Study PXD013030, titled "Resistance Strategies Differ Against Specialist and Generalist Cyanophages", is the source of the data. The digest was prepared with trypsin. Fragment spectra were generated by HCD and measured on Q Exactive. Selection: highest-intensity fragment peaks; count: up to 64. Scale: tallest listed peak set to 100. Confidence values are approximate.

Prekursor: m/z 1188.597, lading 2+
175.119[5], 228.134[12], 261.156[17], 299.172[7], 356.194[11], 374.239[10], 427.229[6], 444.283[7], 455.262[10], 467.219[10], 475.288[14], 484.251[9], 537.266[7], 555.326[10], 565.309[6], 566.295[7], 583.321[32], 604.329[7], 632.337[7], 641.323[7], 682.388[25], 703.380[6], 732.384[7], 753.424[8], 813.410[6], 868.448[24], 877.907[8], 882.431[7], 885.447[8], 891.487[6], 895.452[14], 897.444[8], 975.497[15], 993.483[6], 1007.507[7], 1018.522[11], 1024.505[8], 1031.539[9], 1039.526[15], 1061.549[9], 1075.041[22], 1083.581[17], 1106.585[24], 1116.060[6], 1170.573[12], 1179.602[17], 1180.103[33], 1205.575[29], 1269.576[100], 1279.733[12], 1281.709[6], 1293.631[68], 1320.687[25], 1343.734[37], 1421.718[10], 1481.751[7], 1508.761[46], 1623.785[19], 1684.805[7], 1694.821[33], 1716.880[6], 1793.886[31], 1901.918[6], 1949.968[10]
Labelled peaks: 261.156 y2 | 374.239 y3 | 475.288 y4 | 604.329 y5 | 732.384 y6 | 895.452 y7 | 1024.505 y8 | 1293.631 y11 | 1421.718 y12 | 1508.761 y13 | 1623.785 y14 | 1694.821 y15 | 1793.886 y16 | 897.444 y16^2 | 1949.968 y18 | 975.497 y18^2 | 1039.526 y20^2 | 1075.041 y21^2 | 228.134 b2 | 299.172 b3 | 356.194 b4 | 427.229 b5 | 484.251 b6 | 583.321 b7 | 682.388 b8 | 753.424 b9 | 868.448 b10 | 1083.581 b12 | 1481.751 b16 | 1901.918 b19 | 467.219 b6-NH3 | 565.309 b7-H2O | 566.295 b7-NH3 | 632.337 b14-H2O^2 | 993.483 b20-NH3^2 | 555.326 a7 | 1179.602 precursor-H2O^2 | 1180.103 precursor-NH3^2
Possible sequences: {"VQAGAGVVADSKPTAEYQETLNK": "fairly high, 90%"}
Mods: none
Explained intensity: 62%
Neutral mass: 2375.179 Da
Residues whose order the peaks leave open: V1-Q2, P13-A15, N22-K23